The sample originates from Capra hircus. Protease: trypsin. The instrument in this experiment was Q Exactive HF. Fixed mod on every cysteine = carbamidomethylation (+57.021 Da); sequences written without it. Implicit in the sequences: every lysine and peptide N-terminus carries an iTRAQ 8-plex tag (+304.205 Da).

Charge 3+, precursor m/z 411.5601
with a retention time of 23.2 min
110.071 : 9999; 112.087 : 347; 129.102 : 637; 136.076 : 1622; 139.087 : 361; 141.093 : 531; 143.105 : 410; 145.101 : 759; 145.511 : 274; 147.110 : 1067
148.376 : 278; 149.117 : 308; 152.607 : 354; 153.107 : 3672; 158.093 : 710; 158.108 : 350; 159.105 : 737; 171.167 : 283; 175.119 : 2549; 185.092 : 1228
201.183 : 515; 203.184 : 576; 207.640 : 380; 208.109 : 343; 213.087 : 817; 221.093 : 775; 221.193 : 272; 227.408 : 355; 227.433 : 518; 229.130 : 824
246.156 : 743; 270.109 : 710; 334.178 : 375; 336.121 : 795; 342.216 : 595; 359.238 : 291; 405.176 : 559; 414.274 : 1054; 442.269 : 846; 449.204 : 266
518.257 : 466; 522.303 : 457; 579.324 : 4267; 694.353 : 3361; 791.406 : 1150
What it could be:
1. HPDGYLAR: 99%
PTMs: only the fixed ones
Elemental formula: C48[13C]7H85N16[15N]O15
Theoretical neutral mass: 1231.6616 Da
Precursor error: -2.6 ppm
Fragment assignments:
| m/z | ion |
|---|---|
| 110.071 | imm H |
| 112.087 | imm R-NH3 |
| 136.076 | imm Y |
| 158.093 | y1-NH3 |
| 175.119 | y1 |
| 185.092 | PD-CO internal |
| 213.087 | PD internal |
| 221.093 | GY internal |
| 229.130 | y2-NH3 |
| 246.156 | y2 |
| 270.109 | PDG internal |
| 334.178 | GYL internal |
| 336.121 | DGY internal |
| 342.216 | y3-NH3 |
| 359.238 | y3 |
| 414.274 | a1 |
| 442.269 | b1 |
| 449.204 | DGYL internal |
| 522.303 | y4 |
| 579.324 | y5 |
| 694.353 | y6 |
| 791.406 | y7 |